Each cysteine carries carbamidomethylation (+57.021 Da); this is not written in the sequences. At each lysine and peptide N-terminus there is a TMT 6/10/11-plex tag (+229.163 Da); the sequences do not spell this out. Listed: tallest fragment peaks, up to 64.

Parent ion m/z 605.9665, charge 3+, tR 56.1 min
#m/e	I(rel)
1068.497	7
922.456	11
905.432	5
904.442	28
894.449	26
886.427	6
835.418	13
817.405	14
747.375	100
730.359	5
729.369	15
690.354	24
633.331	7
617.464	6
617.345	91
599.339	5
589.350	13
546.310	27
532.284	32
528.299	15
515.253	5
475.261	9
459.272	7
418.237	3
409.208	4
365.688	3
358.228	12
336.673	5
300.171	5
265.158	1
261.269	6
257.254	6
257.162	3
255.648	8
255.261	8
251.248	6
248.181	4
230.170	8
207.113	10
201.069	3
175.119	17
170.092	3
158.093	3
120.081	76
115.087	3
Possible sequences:
  QTSAMSSFGGTGGGSVR (99%)
Modified residues: only the fixed ones
Formula: C71[13C]4H123N22[15N]O27S
Calculated mass: 1814.8784 Da
Mass error: -0.4 ppm
Bonds covered: 14 of 16
From protein: Keratin, type I cytoskeletal 19 (Krt19, P19001)
Observed mass: 1814.878 Da
Assigned peaks:
m/z 175.119: y1+ +R
m/z 418.237: y4+ +GSV
m/z 475.261: y5+ +G
m/z 532.284: y6+ +G
m/z 633.331: y7+ +T
m/z 690.354: y8+ +G
m/z 747.375: y9+ +G
m/z 894.449: y10+ +F
m/z 1068.497: y12+ +SS
m/z 358.228: b1+ +Q
m/z 459.272: b2+ +T
m/z 546.310: b3+ +S
m/z 617.345: b4+ +A
m/z 835.418: b6+ +MS
m/z 922.456: b7+ +S
m/z 158.093: y1-NH3+
m/z 257.162: y2-NH3+
m/z 515.253: y6-NH3+
m/z 336.673: y8-H2O++
m/z 729.369: y9-H2O+
m/z 528.299: b3-H2O+
m/z 599.339: b4-H2O+
m/z 817.405: b6-H2O+
m/z 904.442: b7-H2O+
m/z 905.432: b7-NH3+
m/z 589.350: a4+
m/z 120.081: imm F
m/z 230.170: whole tag

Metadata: Species sampled: Mus musculus. Experimental condition: material: small intestinal organoids. Peptides were generated by digestion with trypsin. What were the spectra measured on? Orbitrap Exploris 480.